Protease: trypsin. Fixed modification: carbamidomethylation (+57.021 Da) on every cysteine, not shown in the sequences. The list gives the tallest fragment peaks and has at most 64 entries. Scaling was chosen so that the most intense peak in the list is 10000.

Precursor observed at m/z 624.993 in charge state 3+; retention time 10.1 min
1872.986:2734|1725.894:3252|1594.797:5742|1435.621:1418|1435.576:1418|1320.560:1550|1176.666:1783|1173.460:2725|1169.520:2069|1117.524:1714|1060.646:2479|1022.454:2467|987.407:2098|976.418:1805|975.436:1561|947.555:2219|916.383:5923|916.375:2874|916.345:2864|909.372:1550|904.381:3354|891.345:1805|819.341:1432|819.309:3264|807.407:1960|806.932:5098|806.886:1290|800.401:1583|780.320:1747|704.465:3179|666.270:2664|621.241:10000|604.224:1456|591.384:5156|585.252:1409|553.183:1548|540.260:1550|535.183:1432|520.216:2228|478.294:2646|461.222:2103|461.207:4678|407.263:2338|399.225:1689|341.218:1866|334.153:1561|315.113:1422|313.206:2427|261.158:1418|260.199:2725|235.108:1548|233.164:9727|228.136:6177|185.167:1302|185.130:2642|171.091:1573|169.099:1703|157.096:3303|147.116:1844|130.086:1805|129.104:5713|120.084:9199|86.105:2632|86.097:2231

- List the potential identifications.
  FLENGHDLNELLAFIK (secure, 99%)

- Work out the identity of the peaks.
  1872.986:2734 precursor|1725.894:3252 y15|1594.797:5742 y14-H2O|1435.621:1418 unassigned|1435.576:1418 unassigned|1320.560:1550 unassigned|1176.666:1783 unassigned|1173.460:2725 unassigned|1169.520:2069 b10|1117.524:1714 unassigned|1060.646:2479 y9|1022.454:2467 b9-H2O|987.407:2098 unassigned|976.418:1805 unassigned|975.436:1561 unassigned|947.555:2219 y8|916.383:5923 unassigned|916.375:2874 unassigned|916.345:2864 unassigned|909.372:1550 unassigned|904.381:3354 unassigned|891.345:1805 unassigned|819.341:1432 unassigned|819.309:3264 unassigned|807.407:1960 b14^2|806.932:5098 y14^2|806.886:1290 unassigned|800.401:1583 unassigned|780.320:1747 unassigned|704.465:3179 y6|666.270:2664 unassigned|621.241:10000 unassigned|604.224:1456 unassigned|591.384:5156 y5|585.252:1409 unassigned|553.183:1548 unassigned|540.260:1550 unassigned|535.183:1432 unassigned|520.216:2228 unassigned|478.294:2646 y4|461.222:2103 unassigned|461.207:4678 unassigned|407.263:2338 y3|399.225:1689 unassigned|341.218:1866 unassigned|334.153:1561 unassigned|315.113:1422 unassigned|313.206:2427 unassigned|261.158:1418 b2|260.199:2725 y2|235.108:1548 unassigned|233.164:9727 a2|228.136:6177 unassigned|185.167:1302 unassigned|185.130:2642 unassigned|171.091:1573 unassigned|169.099:1703 unassigned|157.096:3303 unassigned|147.116:1844 y1|130.086:1805 y1-NH3|129.104:5713 unassigned|120.084:9199 imm(F)|86.105:2632 unassigned|86.097:2231 imm(L/I)

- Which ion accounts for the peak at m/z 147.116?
  It is y1 at m/z 147.116: the last residue (K), charge 1+.

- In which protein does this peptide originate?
  3-deoxy-D-manno-octulosonic acid transferase (EGM89_06595, A0AB74KLV6, Helicobacter pylori), residues 377 to 392 (not unique: other genes encoding it, 30).